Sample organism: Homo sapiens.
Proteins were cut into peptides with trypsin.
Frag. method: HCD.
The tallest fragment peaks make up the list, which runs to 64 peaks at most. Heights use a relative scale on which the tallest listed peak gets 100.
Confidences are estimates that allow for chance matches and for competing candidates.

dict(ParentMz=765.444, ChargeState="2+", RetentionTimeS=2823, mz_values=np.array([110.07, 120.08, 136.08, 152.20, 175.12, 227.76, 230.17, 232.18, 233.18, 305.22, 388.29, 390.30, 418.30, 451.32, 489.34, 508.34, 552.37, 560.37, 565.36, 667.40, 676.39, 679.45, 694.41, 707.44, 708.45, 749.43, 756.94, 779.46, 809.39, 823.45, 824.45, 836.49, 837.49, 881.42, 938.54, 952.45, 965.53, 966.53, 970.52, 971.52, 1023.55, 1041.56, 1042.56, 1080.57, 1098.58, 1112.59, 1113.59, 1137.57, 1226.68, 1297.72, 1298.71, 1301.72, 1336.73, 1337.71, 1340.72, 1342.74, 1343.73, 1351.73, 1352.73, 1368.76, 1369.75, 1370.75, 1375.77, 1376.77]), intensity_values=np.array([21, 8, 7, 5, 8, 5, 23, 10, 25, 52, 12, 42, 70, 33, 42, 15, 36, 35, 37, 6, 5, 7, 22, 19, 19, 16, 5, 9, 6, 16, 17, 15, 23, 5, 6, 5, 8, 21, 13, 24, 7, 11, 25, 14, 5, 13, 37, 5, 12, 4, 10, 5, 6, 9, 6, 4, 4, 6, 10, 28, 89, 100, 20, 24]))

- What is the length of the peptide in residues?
  9 residues in total.

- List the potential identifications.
    (+304.21)-IAAFEEGGK(+304.21) [99%]

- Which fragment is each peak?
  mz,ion
451.32,y_1+
508.34,y_2+
565.36,y_3+
694.41,y_4+
823.45,y_5+
970.52,y_6+
1041.56,y_7+
1112.59,y_8+
418.30,b_1+
489.34,b_2+
560.37,b_3+
707.44,b_4+
836.49,b_5+
965.53,b_6+
676.39,y_4-H2O+
1023.55,y_7-H2O+
390.30,a_1+
679.45,a_4+
120.08,imm. F
305.22,intact tag
824.45,y_5+ isotope

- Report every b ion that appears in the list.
  b1, b2, b3, b4, b5 and b6.

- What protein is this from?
  1-phosphatidylinositol 4,5-bisphosphate phosphodiesterase beta-3 (PLCB3, Q01970), residues 796 to 804.